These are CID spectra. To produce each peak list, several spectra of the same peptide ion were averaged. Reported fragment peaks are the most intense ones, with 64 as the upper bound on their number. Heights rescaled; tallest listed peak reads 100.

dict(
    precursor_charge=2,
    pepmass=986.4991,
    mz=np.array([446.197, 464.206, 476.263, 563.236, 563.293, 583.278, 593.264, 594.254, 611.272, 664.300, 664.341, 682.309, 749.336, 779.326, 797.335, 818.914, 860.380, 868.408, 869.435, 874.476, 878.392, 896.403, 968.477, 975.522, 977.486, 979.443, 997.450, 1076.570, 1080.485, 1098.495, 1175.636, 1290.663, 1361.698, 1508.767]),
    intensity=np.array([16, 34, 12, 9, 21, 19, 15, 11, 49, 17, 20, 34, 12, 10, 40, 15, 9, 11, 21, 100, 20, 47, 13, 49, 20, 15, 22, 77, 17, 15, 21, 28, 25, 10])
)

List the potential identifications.
  FSTQFADVTTPLTSSLEK [near certain]

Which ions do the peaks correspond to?
446.20  b4-H2O
464.21  b4
476.26  y4
563.29  y5
583.28  a5
593.26  b5-H2O
611.27  b5
664.30  b6-H2O
664.34  y6
682.31  b6
779.33  b7-H2O
797.34  b7
818.91  y15(2+)
868.41  a8
869.44  y16(2+)
874.48  y8
878.39  b8-H2O
896.40  b8
975.52  y9
977.49  parent-H2O(2+)
979.44  b9-H2O
997.45  b9
1076.57  y10
1080.49  b10-H2O
1098.50  b10
1175.64  y11
1290.66  y12
1361.70  y13
1508.77  y14

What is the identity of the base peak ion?
mz=874.476; ion=y8; description=the last 8 residues (PLTSSLEK), charge 1+

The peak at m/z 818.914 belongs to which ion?
The m/z 818.914 peak is y15(2+), meaning the last 15 residues (QFADVTTPLTSSLEK), charge 2+.